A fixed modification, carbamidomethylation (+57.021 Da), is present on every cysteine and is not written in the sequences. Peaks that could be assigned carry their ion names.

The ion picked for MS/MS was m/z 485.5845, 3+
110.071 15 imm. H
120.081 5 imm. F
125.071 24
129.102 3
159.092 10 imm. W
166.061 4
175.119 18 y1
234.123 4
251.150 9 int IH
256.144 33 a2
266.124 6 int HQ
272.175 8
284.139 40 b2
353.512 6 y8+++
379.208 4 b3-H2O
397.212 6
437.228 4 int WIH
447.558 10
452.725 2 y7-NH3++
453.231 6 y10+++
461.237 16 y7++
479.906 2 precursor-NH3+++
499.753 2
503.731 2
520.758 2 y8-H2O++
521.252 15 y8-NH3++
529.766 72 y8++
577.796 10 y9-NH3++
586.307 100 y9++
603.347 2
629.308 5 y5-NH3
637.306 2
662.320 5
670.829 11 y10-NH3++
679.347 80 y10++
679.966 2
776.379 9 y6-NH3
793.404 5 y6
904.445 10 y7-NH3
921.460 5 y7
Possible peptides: {"PWIHQFSNNRR": "99%"}
Chemical formula: C65H95N23O16
Precursor mass error: -0.7 ppm
Intensity explained: 87%
Protein match: Carnosine N-methyltransferase (CARNMT1, Q8N4J0)
Location: 255-265
Taxon: Homo sapiens
Precursor neutral mass: 1453.732 Da
Stretches of unproven order: F6-R10

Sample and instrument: Species: Homo sapiens. Fragmented using HCD.